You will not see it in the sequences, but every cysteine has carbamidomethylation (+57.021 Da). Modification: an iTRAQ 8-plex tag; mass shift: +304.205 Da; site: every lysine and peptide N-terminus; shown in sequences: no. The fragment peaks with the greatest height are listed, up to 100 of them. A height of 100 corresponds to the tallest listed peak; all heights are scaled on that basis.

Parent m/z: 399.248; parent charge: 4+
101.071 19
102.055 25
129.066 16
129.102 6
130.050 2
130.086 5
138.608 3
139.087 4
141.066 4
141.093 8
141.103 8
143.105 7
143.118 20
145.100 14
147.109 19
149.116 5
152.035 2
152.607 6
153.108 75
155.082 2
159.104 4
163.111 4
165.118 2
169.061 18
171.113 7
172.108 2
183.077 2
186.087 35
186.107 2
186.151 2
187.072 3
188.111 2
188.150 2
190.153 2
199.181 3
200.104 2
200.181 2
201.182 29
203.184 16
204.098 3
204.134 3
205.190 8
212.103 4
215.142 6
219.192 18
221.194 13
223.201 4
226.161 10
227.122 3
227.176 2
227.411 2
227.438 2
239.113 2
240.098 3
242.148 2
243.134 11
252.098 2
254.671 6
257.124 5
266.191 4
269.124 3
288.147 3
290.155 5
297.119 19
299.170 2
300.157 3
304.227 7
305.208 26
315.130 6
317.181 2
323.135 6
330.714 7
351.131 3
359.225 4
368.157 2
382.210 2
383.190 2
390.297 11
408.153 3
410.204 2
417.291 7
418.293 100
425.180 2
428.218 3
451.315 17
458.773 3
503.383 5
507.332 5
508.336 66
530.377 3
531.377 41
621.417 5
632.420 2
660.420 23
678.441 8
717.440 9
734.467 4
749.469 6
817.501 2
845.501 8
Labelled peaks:
  451.315 y1+
  226.161 y1++
  508.336 y2+
  254.671 y2++
  621.417 y3+
  678.441 y4+
  749.469 y5+
  418.293 b1+
  531.377 b2+
  660.420 b3+
  717.440 b4+
  845.501 b5+
  390.297 a1+
  503.383 a2+
  632.420 a3+
  817.501 a5+
  242.148 internal AGL
  257.124 internal GQA
  297.119 internal EGQ-H2O
  299.170 internal AGLG
  315.130 internal EGQ
  101.071 imm. Q
  102.055 imm. E
  305.208 intact tag
Assignment: LLEGQAGLGK
Confidence: 0.99
Modifications: only the fixed ones
Molecular formula: C57[13C]14H124N18[15N]2O20
Monoisotopic mass: 1592.9711 Da
Measured neutral mass: 1592.963 Da
Residues whose order the peaks leave open: none

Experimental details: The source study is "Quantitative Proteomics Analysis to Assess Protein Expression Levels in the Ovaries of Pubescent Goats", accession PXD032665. Organism: Capra hircus. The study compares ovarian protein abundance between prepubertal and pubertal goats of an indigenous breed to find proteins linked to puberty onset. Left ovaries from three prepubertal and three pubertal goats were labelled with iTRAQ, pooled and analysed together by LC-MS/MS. Conditions of this sample: strain: Anhui white goat; material: ovary; itraq mix: prepubertal and pubertal ovaries. The proteins underwent trypsin digestion. The instrument in this experiment was Q Exactive HF.